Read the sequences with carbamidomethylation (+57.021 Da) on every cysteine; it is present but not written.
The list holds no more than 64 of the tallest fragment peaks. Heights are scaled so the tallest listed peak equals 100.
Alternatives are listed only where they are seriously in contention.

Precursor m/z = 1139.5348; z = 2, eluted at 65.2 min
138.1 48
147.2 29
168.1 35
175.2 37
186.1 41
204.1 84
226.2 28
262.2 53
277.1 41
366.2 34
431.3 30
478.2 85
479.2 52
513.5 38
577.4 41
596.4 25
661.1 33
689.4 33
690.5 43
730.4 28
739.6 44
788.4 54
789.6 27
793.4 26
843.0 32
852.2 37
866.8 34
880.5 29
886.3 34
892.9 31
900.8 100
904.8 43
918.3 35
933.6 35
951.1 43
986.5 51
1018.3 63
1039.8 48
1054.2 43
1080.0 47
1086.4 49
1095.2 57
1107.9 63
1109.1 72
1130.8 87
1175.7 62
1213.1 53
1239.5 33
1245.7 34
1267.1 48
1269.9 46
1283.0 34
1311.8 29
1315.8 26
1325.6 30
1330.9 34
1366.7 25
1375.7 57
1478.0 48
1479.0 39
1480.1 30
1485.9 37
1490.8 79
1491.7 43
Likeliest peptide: AMM[+15.9949]EPLVDTVDQNQIVTDSR
Certainty: more likely than not, 65%
Other candidates: AM[+15.9949]MEPLVDTVDQNQIVTDSR (less likely, 35%)
The site of the modification is ambiguous.
Neutral mass: 2277.055 Da
Ions assigned, assuming the first:
- y1 or a2, 175.2
- y2, 262.2
- y4, 478.2
- y5, 577.4
- b6, 689.4
- y6, 690.5
- b7, 788.4
- b7 isotope, 789.6
- y15++, 852.2
- y16++, 900.8
- b9-H2O, 986.5
- parent-H2O++, 1130.8
- y10, 1175.7
- y12, 1375.7
- y13, 1490.8
- y13 isotope, 1491.7

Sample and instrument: Species: Arabidopsis thaliana. Experimental condition: material: seedlings; time: 10 days old. Peptides were produced with trypsin as the protease. MS/MS acquired on Orbitrap Fusion. Low-resolution MS/MS; allow 0.5 m/z on fragment masses.